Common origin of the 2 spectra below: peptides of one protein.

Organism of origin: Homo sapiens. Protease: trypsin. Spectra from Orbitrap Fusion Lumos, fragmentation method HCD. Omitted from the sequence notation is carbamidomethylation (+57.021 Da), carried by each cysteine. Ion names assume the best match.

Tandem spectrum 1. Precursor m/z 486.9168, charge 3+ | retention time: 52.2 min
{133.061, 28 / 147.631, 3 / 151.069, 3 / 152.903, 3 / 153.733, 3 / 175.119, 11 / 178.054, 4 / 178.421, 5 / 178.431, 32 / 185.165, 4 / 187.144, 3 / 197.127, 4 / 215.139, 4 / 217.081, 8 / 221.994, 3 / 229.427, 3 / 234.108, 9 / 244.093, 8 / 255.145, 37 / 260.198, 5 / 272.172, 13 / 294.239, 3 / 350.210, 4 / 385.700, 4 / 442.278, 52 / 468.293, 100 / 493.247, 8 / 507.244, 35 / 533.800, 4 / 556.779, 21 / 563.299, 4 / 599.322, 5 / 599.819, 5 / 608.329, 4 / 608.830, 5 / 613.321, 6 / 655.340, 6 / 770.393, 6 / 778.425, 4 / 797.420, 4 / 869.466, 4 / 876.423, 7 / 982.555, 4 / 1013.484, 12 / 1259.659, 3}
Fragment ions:
133.061 y(1)
217.081 y(2)-NH3
234.108 y(2)
244.093 b(2)
507.244 b(8)(2+)
556.779 b(9)(2+)
599.322 y(10)-H2O(2+)
599.819 y(10)-NH3(2+)
608.329 y(10)(2+)
608.830 y(10)(2+)+i
613.321 b(10)(2+)
876.423 b(7)
1013.484 b(8)
Putative peptide: DQTIRFDHVITN [confident]

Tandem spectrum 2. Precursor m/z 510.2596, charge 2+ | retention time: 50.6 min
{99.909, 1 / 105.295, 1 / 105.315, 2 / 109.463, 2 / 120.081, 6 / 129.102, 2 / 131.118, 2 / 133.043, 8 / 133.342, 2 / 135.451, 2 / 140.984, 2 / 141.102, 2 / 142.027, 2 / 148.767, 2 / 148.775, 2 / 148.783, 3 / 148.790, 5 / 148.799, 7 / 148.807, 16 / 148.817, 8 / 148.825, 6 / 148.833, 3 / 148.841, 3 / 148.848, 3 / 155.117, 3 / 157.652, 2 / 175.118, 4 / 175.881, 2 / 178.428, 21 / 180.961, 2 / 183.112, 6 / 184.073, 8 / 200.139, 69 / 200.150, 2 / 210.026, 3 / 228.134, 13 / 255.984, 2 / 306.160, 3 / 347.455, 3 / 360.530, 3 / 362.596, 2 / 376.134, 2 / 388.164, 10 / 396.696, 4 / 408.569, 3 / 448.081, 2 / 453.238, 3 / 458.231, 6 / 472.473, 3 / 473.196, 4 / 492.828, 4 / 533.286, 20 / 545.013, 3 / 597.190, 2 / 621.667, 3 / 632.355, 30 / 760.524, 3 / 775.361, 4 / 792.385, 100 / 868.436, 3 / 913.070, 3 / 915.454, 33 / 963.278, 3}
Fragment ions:
133.043 Imm-C(cam)
175.118 y(1)
200.139 a(2)
228.134 b(2)
306.160 y(2)
388.164 b(3)
396.696 y(6)(2+)
453.238 y(7)(2+)
533.286 y(4)
632.355 y(5)
775.361 y(6)-NH3
792.385 y(6)
Putative peptide: NLCVNLMR [confident]

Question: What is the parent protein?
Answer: Complement C1q subcomponent subunit B (C1QB, P02746).

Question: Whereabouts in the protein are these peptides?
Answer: DQTIRFDHVITN (137-148), NLCVNLMR (179-186).

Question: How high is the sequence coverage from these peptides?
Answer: Coverage = 20/253 residues = 8%.